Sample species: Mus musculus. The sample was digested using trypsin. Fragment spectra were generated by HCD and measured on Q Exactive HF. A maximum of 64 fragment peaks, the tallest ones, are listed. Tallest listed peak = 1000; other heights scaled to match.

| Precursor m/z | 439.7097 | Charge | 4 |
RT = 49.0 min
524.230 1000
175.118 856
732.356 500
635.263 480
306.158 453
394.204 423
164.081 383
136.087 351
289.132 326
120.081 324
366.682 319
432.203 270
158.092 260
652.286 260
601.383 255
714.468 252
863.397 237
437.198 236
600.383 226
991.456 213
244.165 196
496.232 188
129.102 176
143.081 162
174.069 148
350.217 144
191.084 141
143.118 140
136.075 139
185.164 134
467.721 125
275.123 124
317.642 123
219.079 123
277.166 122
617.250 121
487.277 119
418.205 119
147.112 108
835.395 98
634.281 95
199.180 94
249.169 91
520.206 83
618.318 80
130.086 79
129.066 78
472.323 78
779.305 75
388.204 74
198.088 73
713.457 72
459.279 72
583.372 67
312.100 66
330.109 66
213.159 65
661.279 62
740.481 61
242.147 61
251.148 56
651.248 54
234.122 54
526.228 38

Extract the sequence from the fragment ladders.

With m/z 439.7097 and charge 4+, the precursor has a neutral mass of 1754.810 Da.

y ladder as read from the C-terminus, with water plus a proton (19.018) as the base:
y1 175.118: +156.100 = R
y2 306.158: +131.040 = M
y3 437.198: +131.040 = M
y4 524.230: +87.032 = S
y5 652.286: +128.056 = Q
Difference between MH+ and the last y ion: 1103.53 = a gap that this step does not resolve

b series from the N-terminal end, starting value H+ (1.007):
b2 213.159: +212.152 = tentatively L/I + V, order unknown
b3 350.217: +137.058 = H
b4 487.277: +137.060 = H
b5 618.318: +131.041 = M
b ion 732.356: +114.038 = possibly N, or G + G
b ion 863.397: +131.041 = M
b ion 991.456: +128.059 = tentatively Q, or A + G, order unknown

Across the two ladders, b 991.456 to the complement of y 652.286: 113.08 = L/I

These singly charged ions give only part of the sequence: <212.152>HHM<114.038>M<128.059>LQSMMR. Each L may be isoleucine.

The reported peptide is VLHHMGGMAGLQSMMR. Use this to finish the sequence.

VL weighs 212.152, for the gap of 212.152.
GG weighs 114.043, for the gap of 114.038.
AG weighs 128.059, for the gap of 128.059.
Calculated mass 1754.820 Da; observed 1754.810 Da.

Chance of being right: 99%
Annotated peaks: int(AG) (129.066), y1-17 (158.092), y1 (175.118), a2 (185.164), int(SM-28) (191.084), b2 (213.159), int(SM) (219.079), int(LQ) (242.147), int(LH) (251.148), int(HH) (275.123), y2-17 (289.132), y2 (306.158), y5-18^2+ (317.642), b3 (350.217), b7^2+ (366.682), b8^2+ (432.203), y3 (437.198), a4 (459.279), b9^2+ (467.721), b4 (487.277), b10^2+ (496.232), y4 (524.230), b5 (618.318), y5-18 (634.281), y5-17 (635.263), y5 (652.286), b7 (732.356), b8 (863.397), b10 (991.456)